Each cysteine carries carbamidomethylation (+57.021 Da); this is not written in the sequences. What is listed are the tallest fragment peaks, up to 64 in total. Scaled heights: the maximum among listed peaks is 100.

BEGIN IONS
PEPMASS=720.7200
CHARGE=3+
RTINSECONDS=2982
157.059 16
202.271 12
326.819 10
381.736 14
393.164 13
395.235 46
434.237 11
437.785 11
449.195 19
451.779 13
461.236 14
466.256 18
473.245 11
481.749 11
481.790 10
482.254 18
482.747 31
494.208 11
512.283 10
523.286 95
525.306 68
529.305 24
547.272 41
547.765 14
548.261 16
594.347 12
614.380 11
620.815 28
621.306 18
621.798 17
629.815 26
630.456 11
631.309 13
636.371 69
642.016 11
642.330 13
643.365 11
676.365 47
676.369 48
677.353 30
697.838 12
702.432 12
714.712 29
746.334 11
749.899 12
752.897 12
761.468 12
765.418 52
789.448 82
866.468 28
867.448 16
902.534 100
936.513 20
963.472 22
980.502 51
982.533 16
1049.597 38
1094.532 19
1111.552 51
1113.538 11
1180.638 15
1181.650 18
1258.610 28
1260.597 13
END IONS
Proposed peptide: LSKAEFLIFMNTELGAFTK - near certain
Formula: C101H158N22O28S
Calculated monoisotopic mass: 2159.1337 Da
Precursor mass error: +2.1 ppm
Intensity explained: 68%
Bond coverage: 11 of 18
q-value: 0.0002
Residues whose order the peaks leave open: L1-E5, G15-A16, F17-K19
What each peak is:
  395.24 y3
  451.78 b8^2
  461.24 AEFL internal
  481.75 y9-H2O^2
  494.21 FMNT internal
  523.29 y5
  525.31 b9^2
  529.31 b5
  547.27 y10-H2O^2
  547.77 y10-NH3^2
  620.82 y11-H2O^2
  621.31 y11-NH3^2
  629.82 y11^2
  636.37 y6
  676.37 b6
  677.35 y12-H2O^2
  714.71 parent-H2O^3
  765.42 y7
  789.45 b7
  866.47 y8
  902.53 b8
  963.47 y9-NH3
  980.50 y9
  1049.60 b9
  1094.53 y10-NH3
  1111.55 y10
  1180.64 b10
  1181.65 b10 isotope
  1258.61 y11

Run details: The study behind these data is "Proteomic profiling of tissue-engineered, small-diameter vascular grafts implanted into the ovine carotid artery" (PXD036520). The analysed material came from Ovis aries. The protein sample was treated with trypsin for digestion. Mass spectrometer used: timsTOF Pro.